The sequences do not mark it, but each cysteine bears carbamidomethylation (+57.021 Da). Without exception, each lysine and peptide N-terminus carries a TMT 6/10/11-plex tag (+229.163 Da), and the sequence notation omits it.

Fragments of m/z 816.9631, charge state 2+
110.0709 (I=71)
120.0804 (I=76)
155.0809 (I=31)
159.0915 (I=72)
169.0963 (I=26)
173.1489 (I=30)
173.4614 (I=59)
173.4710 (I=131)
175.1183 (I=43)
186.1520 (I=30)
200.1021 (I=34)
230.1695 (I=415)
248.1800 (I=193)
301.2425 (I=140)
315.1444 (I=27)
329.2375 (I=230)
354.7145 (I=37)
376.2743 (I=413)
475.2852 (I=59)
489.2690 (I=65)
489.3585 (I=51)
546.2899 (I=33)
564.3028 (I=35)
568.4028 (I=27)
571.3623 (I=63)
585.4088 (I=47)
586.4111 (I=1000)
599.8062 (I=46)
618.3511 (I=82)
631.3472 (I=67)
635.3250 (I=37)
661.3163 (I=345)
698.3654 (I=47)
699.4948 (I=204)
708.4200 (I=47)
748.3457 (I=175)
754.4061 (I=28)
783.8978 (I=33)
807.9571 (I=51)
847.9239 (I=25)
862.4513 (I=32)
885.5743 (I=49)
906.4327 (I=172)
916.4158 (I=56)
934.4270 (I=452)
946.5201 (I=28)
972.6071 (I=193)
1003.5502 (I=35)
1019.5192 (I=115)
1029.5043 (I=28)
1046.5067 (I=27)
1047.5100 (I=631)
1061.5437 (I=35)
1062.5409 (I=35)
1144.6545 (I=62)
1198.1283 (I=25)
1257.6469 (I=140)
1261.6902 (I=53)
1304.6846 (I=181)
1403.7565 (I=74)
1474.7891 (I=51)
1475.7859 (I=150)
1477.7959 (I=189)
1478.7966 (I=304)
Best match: VCGDSWLPIK
Assignment confidence: 0.99
Theoretical neutral mass: 1631.9111 Da; Cleavages seen: 9 of 9; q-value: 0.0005; Precursor neutral mass: 1631.912 Da
Peak labels:
110.0709 (I=71) "unknown"
120.0804 (I=76) "unknown"
155.0809 (I=31) "unknown"
159.0915 (I=72) "imm. W"
169.0963 (I=26) "unknown"
173.1489 (I=30) "unknown"
173.4614 (I=59) "unknown"
173.4710 (I=131) "unknown"
175.1183 (I=43) "unknown"
186.1520 (I=30) "unknown"
200.1021 (I=34) "unknown"
230.1695 (I=415) "intact tag"
248.1800 (I=193) "unknown"
301.2425 (I=140) "a1"
315.1444 (I=27) "unknown"
329.2375 (I=230) "b1"
354.7145 (I=37) "unknown"
376.2743 (I=413) "y1"
475.2852 (I=59) "unknown"
489.2690 (I=65) "b2"
489.3585 (I=51) "y2"
546.2899 (I=33) "b3"
564.3028 (I=35) "unknown"
568.4028 (I=27) "y3-H2O"
571.3623 (I=63) "unknown"
585.4088 (I=47) "unknown"
586.4111 (I=1000) "y3"
599.8062 (I=46) "unknown"
618.3511 (I=82) "unknown"
631.3472 (I=67) "unknown"
635.3250 (I=37) "unknown"
661.3163 (I=345) "b4"
698.3654 (I=47) "unknown"
699.4948 (I=204) "y4"
708.4200 (I=47) "unknown"
748.3457 (I=175) "b5"
754.4061 (I=28) "unknown"
783.8978 (I=33) "unknown"
807.9571 (I=51) "precursor-H2O²⁺"
847.9239 (I=25) "unknown"
862.4513 (I=32) "unknown"
885.5743 (I=49) "y5"
906.4327 (I=172) "a6"
916.4158 (I=56) "b6-H2O"
934.4270 (I=452) "b6"
946.5201 (I=28) "unknown"
972.6071 (I=193) "y6"
1003.5502 (I=35) "unknown"
1019.5192 (I=115) "a7"
1029.5043 (I=28) "b7-H2O"
1046.5067 (I=27) "unknown"
1047.5100 (I=631) "b7"
1061.5437 (I=35) "unknown"
1062.5409 (I=35) "unknown"
1144.6545 (I=62) "y8"
1198.1283 (I=25) "unknown"
1257.6469 (I=140) "b9"
1261.6902 (I=53) "unknown"
1304.6846 (I=181) "y9"
1403.7565 (I=74) "unknown"
1474.7891 (I=51) "unknown"
1475.7859 (I=150) "unknown"
1477.7959 (I=189) "unknown"
1478.7966 (I=304) "unknown"

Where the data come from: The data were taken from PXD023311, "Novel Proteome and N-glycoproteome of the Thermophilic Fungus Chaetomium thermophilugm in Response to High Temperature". The sample was taken from Thermochaetoides thermophila. Protein digestion was performed with trypsin. Spectra from Q Exactive Plus, fragmentation method HCD.